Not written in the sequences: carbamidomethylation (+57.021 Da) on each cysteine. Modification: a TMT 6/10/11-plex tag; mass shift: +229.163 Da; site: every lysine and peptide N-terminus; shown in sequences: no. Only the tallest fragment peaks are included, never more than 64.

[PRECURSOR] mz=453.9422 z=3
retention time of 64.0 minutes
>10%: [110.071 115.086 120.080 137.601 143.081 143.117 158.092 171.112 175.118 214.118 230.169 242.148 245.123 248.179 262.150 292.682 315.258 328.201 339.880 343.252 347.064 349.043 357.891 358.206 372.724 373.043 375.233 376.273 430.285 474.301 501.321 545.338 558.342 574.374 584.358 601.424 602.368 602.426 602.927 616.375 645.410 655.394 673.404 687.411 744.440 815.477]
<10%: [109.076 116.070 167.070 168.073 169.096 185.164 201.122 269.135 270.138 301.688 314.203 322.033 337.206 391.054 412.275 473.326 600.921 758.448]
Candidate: ISATAAAAVLSR
Estimated confidence: 0.99
Molecular formula: C56[13C]4H107N16[15N]O18; Precursor error: -2.7 ppm; Share of listed intensity explained: 69%; Bonds covered: 11 of 11; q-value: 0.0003; From protein: Transcriptional repressor p66 alpha (Gatad2a, Q8CHY6); Protein positions: 400-411; Observed mass: 1358.805 Da; Residues the ladder does not order: none
Peak labels: [(115.09, "internal-AA-CO"), (143.08, "internal-AA"), (143.12, "internal-AV-CO"), (158.09, "y1-NH3"), (171.11, "internal-AV"), (175.12, "y1"), (201.12, "internal-LS"), (214.12, "internal-AAA"), (230.17, "tag ion"), (242.15, "internal-AAV"), (245.12, "y2-NH3"), (262.15, "y2"), (315.26, "a1"), (343.25, "b1"), (358.21, "y3-NH3"), (375.23, "y3"), (412.28, "b2-H2O"), (430.29, "b2"), (473.33, "a3"), (474.30, "y4"), (501.32, "b3"), (545.34, "y5"), (574.37, "a4"), (584.36, "b4-H2O"), (602.37, "b4"), (616.38, "y6"), (645.41, "a5"), (655.39, "b5-H2O"), (673.40, "b5"), (687.41, "y7"), (744.44, "b6"), (758.45, "y8"), (815.48, "b7")]

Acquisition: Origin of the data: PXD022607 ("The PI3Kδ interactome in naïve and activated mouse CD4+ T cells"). Source species: Mus musculus. Experimental condition: material: CD4+ T cell blasts; extract: streptavidin affinity purification; mixed: p110δ-AviTag vs control pull-down, unstimulated vs TCR-stimulated. Digestion was done with trypsin. The spectra come from Q Exactive Plus, and fragmentation was by HCD.